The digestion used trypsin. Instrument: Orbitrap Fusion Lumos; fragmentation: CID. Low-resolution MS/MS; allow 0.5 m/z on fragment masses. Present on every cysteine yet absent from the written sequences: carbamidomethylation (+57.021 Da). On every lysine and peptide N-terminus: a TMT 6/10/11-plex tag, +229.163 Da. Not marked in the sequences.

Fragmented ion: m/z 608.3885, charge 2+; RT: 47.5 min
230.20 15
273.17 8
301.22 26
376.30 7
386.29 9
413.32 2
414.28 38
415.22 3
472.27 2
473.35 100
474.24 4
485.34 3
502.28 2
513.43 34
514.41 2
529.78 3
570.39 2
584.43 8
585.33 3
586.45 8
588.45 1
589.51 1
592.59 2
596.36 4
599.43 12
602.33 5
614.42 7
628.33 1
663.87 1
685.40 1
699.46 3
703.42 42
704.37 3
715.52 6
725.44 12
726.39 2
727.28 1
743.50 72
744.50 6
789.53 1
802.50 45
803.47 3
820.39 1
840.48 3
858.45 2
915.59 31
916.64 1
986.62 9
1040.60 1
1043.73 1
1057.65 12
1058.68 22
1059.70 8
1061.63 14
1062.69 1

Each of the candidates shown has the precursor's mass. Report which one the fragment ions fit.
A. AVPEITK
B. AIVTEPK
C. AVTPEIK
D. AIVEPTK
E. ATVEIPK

B: AIVTEPK. Series b and y, matched ions: 4 for A, 12 for B, 6 for C, 8 for D and 8 for E.

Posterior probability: 0.99
Marked peaks: a1 (273.17), b1 (301.22), y1 (376.30), a2 (386.29), b2 (414.28), b2 M+1 (415.22), y2 (473.35), y2 M+1 (474.24), a3 (485.34), b3 (513.43), b3 M+1 (514.41), y3-H2O (584.43), a4 (586.45), b4-H2O (596.36), p-H2O++ (599.43), y3 (602.33), b4 (614.42), y4 (703.42), y4 M+1 (704.37), a5 (715.52), b5-H2O (725.44), b5-H2O M+1 (726.39), b5 (743.50), b5 M+1 (744.50), y5 (802.50), y5 M+1 (803.47), b6 (840.48), y6 (915.59), y6 M+1 (916.64)